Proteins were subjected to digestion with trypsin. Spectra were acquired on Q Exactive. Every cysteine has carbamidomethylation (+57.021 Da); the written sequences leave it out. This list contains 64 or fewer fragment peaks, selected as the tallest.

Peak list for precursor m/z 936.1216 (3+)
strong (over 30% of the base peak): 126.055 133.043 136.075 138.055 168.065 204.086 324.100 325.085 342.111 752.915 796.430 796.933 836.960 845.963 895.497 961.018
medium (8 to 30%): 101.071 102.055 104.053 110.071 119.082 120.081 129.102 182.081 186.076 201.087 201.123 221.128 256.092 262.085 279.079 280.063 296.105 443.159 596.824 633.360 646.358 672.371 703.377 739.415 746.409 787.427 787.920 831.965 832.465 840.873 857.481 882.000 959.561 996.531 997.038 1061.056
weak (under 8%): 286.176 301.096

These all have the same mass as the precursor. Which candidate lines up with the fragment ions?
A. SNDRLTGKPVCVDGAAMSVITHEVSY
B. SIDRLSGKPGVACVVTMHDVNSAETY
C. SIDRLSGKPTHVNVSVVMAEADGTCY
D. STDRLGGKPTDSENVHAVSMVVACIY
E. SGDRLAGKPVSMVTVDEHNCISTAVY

Candidate C. Looking at matched b and y ions, we get 1 for A, 4 for B, 16 for C, 1 for D and 1 for E.

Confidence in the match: high, 99%
What each peak is: {"Imm-E": 102.055, "Imm-M": 104.053, "Imm-H": 110.071, "Imm-C(cam)": 133.043, "Imm-Y": 136.075, "y1": 182.081, "internal-AE": 201.087, "b2": 201.123, "internal-TC": 262.085, "internal-VSV": 286.176, "y2-H2O": 324.100, "y2": 342.111, "y3": 443.159, "b11²⁺": 596.824, "b12²⁺": 646.358, "b6": 672.371, "b13²⁺": 703.377, "b14²⁺": 752.915, "b15-H2O²⁺": 787.427, "b15-NH3²⁺": 787.920, "b15²⁺": 796.430, "b15²⁺ iso1": 796.933, "b16-H2O²⁺": 836.960, "b16²⁺": 845.963, "b8": 857.481, "b17²⁺": 895.497, "b18²⁺": 961.018, "b19²⁺": 996.531, "b19²⁺ iso1": 997.038, "b20²⁺": 1061.056}